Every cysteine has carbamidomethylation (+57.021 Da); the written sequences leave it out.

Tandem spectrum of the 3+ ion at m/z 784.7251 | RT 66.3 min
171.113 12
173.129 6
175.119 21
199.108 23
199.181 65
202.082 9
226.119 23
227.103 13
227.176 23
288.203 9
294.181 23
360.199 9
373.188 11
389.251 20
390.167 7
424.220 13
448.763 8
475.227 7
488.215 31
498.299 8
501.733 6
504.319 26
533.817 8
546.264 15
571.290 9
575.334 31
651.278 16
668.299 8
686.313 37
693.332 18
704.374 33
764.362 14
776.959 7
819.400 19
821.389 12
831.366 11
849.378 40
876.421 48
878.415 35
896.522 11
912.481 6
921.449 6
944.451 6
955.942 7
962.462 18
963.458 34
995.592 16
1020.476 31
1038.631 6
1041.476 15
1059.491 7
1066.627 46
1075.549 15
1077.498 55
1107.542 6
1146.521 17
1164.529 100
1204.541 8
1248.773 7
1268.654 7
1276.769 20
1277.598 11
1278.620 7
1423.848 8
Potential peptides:
1) LIPTPQFDYISGGSGDEWTLR [0.99]
PTMs: none
Error: +4.3 ppm
Bond coverage: 14 of 20
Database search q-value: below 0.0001
Source protein: Uncharacterized protein (GPY51_18325, A0A6L9JPH8)
Organism: Photorhabdus laumondii
Precursor neutral mass: 2351.153 Da
Residues whose order the peaks leave open: P3-D8
Fragment ions: int PT-CO at 171.11, y1 at 175.12, int PT at 199.11, a2 at 199.18, int SGG at 202.08, int PQ at 226.12, b2 at 227.18, y2 at 288.20, int PQF at 373.19, y3 at 389.25, int PTPQ at 424.22, int PQFD at 488.22, y9-H2O(2+) at 501.73, b5-H2O at 504.32, int PTPQF at 571.29, y4 at 575.33, int PQFDY at 651.28, int PTPQFD at 686.31, y5 at 704.37, int PQFDYI at 764.36, y6 at 819.40, y7 at 876.42, b8 at 912.48, y8 at 963.46, y9 at 1020.48, y10-H2O at 1059.49, b9 at 1075.55, y10 at 1077.50, y11-H2O at 1146.52, y11 at 1164.53

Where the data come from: The biological source of the sample is Photorhabdus laumondii. Digestion of the proteins employed trypsin. The spectra were recorded on Q Exactive.